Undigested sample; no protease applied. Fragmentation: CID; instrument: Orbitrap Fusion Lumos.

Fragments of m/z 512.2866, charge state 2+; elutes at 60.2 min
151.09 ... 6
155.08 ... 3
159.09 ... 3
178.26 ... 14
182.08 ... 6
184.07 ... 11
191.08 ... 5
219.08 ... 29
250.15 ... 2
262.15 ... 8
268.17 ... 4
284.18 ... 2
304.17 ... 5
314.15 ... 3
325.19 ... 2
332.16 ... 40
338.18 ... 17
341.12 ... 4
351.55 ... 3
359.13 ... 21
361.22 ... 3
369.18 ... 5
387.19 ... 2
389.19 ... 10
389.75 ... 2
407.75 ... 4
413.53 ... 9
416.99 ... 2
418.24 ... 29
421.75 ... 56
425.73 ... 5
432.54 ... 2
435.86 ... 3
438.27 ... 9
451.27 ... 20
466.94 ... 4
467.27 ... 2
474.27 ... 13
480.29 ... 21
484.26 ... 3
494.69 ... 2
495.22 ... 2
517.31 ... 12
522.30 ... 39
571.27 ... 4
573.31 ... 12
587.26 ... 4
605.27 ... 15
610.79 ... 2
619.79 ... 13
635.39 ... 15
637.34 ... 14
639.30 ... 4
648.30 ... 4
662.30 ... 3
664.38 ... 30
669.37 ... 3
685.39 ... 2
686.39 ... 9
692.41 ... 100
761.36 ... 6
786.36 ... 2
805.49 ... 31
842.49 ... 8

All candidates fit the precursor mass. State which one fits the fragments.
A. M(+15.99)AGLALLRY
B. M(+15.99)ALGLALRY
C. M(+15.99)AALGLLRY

Candidate B. Matches among the b and y ions: 11 for A, 14 for B and 9 for C.

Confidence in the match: 0.99
Ions assigned:
y(1)+ 182.08
y(2)+ 338.18
y(3)+ 451.27
y(4)+ 522.30
y(5)+ 635.39
y(6)+ 692.41
y(7)+ 805.49
b(2)+ 219.08
b(3)+ 332.16
b(4)+ 389.19
b(6)+ 573.31
b(7)+ 686.39
b(8)+ 842.49
b(8)++ 421.75
b(2)-CH4SO+ 155.08
b(3)-CH4SO+ 268.17
b(3)-H2O+ 314.15
b(4)-CH4SO+ 325.19
b(5)-CH4SO+ 438.27
b(5)-H2O+ 484.26
a(2)+ 191.08
a(3)+ 304.17
p-CH4SO++ 480.29